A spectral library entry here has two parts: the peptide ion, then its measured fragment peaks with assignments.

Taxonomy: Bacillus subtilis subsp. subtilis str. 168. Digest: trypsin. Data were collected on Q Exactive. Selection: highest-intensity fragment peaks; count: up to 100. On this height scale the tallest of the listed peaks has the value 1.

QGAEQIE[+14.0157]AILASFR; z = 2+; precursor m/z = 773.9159
<pre>
101.0715=0.10 a1
102.0554=0.08 immonium E
103.0546=0.04
104.0533=0.11
116.0709=0.02
119.0493=0.06
120.0811=0.85 immonium F
127.0868=0.03
129.0661=0.05 int(GA)
129.1025=0.11
136.0758=0.90
141.0658=0.02
155.0815=0.10
157.1336=0.05 int(AI-CO)
158.0930=0.04 a2
168.0769=0.08 b2-H2O
169.0610=0.04 b2-NH3
172.1081=0.07
175.1192=0.11 y1
183.1132=0.06
185.1286=0.07 int(AI)
186.0876=0.17 b2
187.1082=0.02
197.1286=0.03
201.0875=0.17 int(AE)
212.1033=0.12
214.1556=0.03 int(QI-CO)
219.1138=0.04
228.1345=0.09
230.1208=0.03
234.1241=0.09
239.1142=0.05 b3-H2O
240.0979=0.24 b3-NH3
242.1496=0.06 int(QI)
243.1088=0.05
246.0915=0.02
249.1630=0.04
257.1246=0.20 b3
258.1078=0.14 int(EQ)
283.1435=0.07
300.1559=0.08
302.1502=0.14
311.1364=0.05 int(AEQ-H2O)
329.1454=0.07 int(AEQ)
331.1765=0.13
357.1820=0.15
359.1725=0.07
368.1556=0.15 b4-H2O
369.1406=0.21 b4-NH3
386.1661=0.21 b4
387.2399=0.06
409.2187=0.18 y3
415.2351=0.06
425.1830=0.06
430.2092=0.08
442.2698=0.05
444.2616=0.09
472.2572=0.07
479.1882=0.09
480.2567=0.24 y4
496.2159=0.07 b5-H2O
497.1997=0.28 b5-NH3
514.2233=0.06 b5
515.2993=0.05
520.2133=0.05
529.2761=0.08
543.2941=0.09
569.2743=0.04
572.3299=0.03 y10-H2O 2+
582.2898=0.03
586.2969=0.10
593.3427=0.39 y5
609.2979=0.03 b6-H2O
610.2827=0.18 b6-NH3
627.3156=0.03 b6
640.3106=0.05
651.2534=0.04
658.3215=0.05
676.3471=0.06
706.4274=0.23 y6
716.3478=0.03
733.3685=0.07
743.4144=0.04
753.3636=0.08
756.4035=0.05
764.9113=0.56 parent-H2O 2+
777.4634=0.43 y7
804.4130=0.04
824.3797=0.03 b8-NH3
888.4886=0.02
917.4666=0.02
920.5221=1.00 y8
1032.5151=0.02
1033.6067=0.55 y9
1144.6353=0.04 y10-NH3
1146.6055=0.03
1161.6656=0.32 y10
1290.7081=0.21 y11
1361.7476=0.09 y12
1418.7347=0.04
</pre>
Conf.: probable, 90%

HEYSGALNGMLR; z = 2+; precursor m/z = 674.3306
<pre>
106.0324=0.01
110.0717=0.50 immonium H
110.0803=0.01
120.0806=0.06
129.1022=0.06
130.0861=0.03
136.0761=0.14 immonium Y
136.0869=0.01
138.0658=0.02
147.1127=0.05
157.1334=0.03
166.0616=0.02
167.9359=0.01
175.1187=0.04 y1
185.1284=0.02
192.0690=0.04
211.7715=0.05
215.1388=0.01
221.1037=0.04
224.0412=0.34
225.0984=0.09
226.0364=0.12
235.0826=0.05
236.0661=0.08
239.1141=0.09 a2
241.0816=0.01
244.1657=0.04
249.0972=0.06 b2-H2O
250.0570=0.08
253.0932=1.00
267.1091=0.22 b2
293.1140=0.04
301.1293=0.06
315.1285=0.02
362.1663=0.01
382.1342=0.01
398.1459=0.07
412.1624=0.08 b3-H2O
416.1562=0.35
422.1548=0.11
430.1706=0.02 b3
458.1665=0.04
481.9931=0.01
517.2073=0.03 b4
527.1874=0.04
545.1995=0.25
559.2141=0.04
587.2090=0.02
590.3186=0.01 y5
646.2488=0.06
656.2285=0.03
831.4478=0.02 y8
918.4755=0.08 y9
1081.5521=0.25 y10
1116.1281=0.01
1210.5789=0.09 y11
</pre>
Conf.: confident, 99%